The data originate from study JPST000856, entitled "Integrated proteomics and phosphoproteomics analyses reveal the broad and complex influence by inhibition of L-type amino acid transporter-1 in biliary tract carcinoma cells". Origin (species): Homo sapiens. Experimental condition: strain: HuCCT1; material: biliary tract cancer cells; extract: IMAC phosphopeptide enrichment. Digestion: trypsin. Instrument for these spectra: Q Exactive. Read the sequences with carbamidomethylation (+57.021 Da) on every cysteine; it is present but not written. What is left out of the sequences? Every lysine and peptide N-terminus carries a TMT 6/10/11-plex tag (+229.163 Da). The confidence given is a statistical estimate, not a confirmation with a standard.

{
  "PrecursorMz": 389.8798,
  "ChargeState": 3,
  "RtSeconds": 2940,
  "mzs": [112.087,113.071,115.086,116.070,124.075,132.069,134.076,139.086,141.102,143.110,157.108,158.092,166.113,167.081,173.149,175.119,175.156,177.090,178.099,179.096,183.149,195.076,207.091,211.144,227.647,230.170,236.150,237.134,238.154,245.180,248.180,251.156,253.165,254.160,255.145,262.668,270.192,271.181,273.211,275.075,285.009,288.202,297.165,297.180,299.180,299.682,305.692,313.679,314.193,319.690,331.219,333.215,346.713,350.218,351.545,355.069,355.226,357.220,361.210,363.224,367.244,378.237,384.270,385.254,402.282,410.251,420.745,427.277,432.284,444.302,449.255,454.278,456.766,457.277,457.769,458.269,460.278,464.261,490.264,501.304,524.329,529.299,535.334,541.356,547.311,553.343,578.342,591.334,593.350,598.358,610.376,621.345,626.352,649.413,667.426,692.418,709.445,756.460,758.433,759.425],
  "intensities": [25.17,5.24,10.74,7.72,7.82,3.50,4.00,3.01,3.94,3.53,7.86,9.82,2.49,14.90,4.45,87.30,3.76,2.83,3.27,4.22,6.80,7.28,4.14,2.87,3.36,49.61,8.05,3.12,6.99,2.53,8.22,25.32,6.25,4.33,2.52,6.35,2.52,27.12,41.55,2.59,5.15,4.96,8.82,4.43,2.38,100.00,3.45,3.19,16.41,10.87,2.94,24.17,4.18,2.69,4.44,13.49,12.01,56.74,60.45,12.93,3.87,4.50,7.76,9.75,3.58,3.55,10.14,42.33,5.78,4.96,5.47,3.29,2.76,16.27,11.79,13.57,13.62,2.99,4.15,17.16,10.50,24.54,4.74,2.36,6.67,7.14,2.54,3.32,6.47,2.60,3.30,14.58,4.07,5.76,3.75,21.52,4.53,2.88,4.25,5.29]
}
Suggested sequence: MVS[+79.9663]PLRR
Posterior probability: 0.99
Modified residues: phosphorylation on S3
Chemical formula: C44[13C]4H88N14[15N]O14PS
Monoisotopic mass: 1166.6198 Da
Precursor error: -1.9 ppm
Intensity explained: 46%
Observed mass: 1166.618 Da
Order not fixed by the main ion series: none
Interpreted peaks: R-NH3 immonium at 112.087; y1-H2O at 157.108; y1-NH3 at 158.092; y2^2 at 166.113; y1 at 175.119; cleaved tag at 230.170; y4-NH3^2 at 262.668; y4^2 at 271.181; y5-H3PO4^2 at 305.692; y2-NH3 at 314.193; y2 at 331.219; a1 at 333.215; y6-H3PO4^2 at 355.226; precursor-H3PO4^3 at 357.220; b1 at 361.210; internal-PLR at 367.244; y3-NH3 at 427.277; a2 at 432.284; y3 at 444.302; b2 at 460.278; y4-NH3 at 524.329; b3-H3PO4 at 529.299; y4 at 541.356; y5-H3PO4 at 610.376; b4-H3PO4 at 626.352; y6-H3PO4 at 709.445